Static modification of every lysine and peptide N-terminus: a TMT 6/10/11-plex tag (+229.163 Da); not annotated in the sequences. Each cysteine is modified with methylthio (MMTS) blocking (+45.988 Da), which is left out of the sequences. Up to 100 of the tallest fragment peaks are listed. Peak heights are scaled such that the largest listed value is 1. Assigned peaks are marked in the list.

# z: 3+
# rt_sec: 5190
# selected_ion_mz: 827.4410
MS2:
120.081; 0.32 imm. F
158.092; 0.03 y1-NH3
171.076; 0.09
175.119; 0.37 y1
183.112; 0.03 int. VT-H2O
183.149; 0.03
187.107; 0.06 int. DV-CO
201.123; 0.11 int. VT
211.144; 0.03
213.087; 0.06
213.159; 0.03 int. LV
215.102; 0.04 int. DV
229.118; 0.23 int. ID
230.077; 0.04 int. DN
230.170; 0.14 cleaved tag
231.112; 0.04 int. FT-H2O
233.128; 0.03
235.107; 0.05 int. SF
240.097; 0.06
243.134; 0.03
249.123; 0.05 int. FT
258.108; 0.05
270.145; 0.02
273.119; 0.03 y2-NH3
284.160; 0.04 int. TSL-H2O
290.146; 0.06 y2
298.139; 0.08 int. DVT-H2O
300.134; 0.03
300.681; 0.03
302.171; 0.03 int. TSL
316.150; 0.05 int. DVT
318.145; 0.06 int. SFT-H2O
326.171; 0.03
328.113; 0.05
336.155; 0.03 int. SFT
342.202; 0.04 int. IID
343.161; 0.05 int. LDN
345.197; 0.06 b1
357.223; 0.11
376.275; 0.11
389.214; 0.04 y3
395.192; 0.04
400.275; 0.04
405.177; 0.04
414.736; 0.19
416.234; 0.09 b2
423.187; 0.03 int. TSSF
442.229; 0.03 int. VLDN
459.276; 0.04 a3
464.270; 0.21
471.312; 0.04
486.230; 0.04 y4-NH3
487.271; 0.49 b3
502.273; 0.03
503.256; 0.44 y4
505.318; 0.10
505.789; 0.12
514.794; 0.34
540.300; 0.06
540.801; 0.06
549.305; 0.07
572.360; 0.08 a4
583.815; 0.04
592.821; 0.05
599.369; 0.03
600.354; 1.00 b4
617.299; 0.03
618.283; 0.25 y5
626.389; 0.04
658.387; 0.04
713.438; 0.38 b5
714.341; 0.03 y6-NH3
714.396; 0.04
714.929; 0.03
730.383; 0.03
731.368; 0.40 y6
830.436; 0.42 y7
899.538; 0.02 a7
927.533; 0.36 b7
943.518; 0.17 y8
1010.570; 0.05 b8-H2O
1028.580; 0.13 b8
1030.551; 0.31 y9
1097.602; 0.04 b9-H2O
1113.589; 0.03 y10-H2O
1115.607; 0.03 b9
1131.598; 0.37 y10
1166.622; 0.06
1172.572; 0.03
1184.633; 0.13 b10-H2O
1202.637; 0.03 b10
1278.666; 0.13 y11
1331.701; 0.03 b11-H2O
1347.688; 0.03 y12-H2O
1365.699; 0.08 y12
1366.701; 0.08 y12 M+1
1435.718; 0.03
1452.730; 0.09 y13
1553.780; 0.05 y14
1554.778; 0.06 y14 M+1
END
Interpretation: DAAIIDVTSSFTSLVLDNVN(deam)R (prob. 99%)
Monoisotopic mass: 2479.3009 Da | Error: +0.1 ppm | Backbone bonds with an ion: 19 of 20 | Precursor neutral mass: 2479.301 Da

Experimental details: The sample under study is from Mus musculus. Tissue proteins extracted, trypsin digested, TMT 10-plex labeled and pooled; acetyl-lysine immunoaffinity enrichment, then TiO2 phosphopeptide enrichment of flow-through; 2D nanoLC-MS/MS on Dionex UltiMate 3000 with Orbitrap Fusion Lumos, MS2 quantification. Experimental condition: strain: C57BL/6J; material: quadriceps muscle; extract: TiO2 phosphopeptide enrichment (acetyl-lysine flow-through); sex: female; mixed groups: young, aged, aged + Corylin, pooled reference. The protein sample was treated with trypsin for digestion. Instrument of acquisition: Orbitrap Fusion Lumos.